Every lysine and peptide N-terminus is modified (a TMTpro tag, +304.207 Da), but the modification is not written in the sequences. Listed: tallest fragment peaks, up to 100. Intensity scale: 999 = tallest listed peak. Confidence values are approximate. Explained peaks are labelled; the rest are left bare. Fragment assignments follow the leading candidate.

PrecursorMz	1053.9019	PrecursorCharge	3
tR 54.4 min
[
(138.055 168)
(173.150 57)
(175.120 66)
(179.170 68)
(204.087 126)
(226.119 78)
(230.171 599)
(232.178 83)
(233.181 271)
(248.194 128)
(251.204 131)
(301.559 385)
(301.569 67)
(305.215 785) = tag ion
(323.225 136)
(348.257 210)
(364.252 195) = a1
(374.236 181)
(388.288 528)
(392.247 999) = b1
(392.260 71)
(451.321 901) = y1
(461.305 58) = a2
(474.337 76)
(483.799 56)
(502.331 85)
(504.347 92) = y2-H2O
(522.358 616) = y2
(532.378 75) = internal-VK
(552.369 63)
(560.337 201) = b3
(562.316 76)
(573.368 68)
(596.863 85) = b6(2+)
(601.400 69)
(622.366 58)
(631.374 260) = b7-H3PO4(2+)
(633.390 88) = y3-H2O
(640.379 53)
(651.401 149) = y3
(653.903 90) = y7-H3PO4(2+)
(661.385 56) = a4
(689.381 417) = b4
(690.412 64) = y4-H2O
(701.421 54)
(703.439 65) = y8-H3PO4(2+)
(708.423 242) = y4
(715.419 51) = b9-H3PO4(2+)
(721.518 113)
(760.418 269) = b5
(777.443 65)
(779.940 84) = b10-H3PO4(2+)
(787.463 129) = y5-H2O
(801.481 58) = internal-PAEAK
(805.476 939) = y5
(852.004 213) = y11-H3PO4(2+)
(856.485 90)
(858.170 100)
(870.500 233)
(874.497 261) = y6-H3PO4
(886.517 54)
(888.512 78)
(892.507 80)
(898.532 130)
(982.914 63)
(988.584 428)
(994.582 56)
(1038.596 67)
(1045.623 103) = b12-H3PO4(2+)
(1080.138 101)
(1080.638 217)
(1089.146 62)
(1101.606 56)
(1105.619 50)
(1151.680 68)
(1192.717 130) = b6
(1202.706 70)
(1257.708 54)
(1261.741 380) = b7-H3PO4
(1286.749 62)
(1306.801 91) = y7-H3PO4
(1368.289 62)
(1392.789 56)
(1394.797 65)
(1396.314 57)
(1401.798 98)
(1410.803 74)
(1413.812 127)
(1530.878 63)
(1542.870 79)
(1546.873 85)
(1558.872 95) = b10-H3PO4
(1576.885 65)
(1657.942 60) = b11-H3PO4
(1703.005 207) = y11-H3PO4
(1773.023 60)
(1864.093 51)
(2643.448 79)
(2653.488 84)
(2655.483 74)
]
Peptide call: SPAEAKS(ph)PAEVKS(ph)PGEAK (99%)
PTMs: phosphorylation on S7 and phosphorylation on S13; Elemental formula: C108[13C]28H229N25[15N]8O46P2; Theoretical neutral mass: 3158.6772 Da; Error: +2.1 ppm; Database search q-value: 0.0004; Source protein: Neurofilament heavy polypeptide (Nefh, P19246); Organism: Mus musculus; Order not shown by the fragments: P2-A3, S7-S13

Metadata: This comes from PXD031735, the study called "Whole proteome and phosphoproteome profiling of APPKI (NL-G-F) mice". Species: Mus musculus. Recorded for this sample: material: brain. Proteins were cut into peptides with trypsin. Recorded with HCD fragmentation (instrument: Q Exactive HF).